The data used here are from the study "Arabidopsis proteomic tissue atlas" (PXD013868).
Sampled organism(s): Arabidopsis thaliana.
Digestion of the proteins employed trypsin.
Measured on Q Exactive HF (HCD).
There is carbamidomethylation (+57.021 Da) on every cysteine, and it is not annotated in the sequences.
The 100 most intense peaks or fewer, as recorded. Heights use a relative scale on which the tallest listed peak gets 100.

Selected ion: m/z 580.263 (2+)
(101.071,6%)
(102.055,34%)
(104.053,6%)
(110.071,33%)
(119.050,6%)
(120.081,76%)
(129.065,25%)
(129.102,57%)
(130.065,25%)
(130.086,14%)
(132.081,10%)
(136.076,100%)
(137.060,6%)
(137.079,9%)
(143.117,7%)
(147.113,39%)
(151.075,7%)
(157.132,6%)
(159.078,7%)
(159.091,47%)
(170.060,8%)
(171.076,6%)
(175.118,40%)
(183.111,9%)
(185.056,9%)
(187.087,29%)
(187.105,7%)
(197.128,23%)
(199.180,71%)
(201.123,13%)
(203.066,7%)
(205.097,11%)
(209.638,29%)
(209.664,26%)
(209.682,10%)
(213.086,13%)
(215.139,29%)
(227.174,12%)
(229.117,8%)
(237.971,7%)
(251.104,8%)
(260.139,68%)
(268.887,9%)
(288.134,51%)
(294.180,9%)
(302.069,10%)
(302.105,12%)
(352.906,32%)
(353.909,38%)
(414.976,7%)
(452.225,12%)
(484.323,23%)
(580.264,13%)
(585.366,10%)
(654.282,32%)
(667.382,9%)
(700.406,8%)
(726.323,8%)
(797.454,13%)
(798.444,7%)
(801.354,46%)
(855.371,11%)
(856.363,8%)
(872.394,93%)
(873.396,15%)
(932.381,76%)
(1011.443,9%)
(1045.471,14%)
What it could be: {"TWAFSDGGYR": "99%"}
Modified residues: none
Molecular formula: C53H70N14O16
Theoretical neutral mass: 1158.5094 Da
Explained intensity: 39%
Bond coverage: 5 of 9
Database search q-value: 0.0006
Measured neutral mass: 1158.511 Da
Fragment assignments: 136.076 [imm(Y)], 872.394 [y8], 120.081 [imm(F)], 260.139 [a2], 288.134 [b2], 159.091 [imm(W)], 801.354 [y7], 175.118 [y1], 654.282 [y6], 873.396 [y8+i], 580.264 [p^2], 452.225 [y4], 137.079 [imm(Y)+i]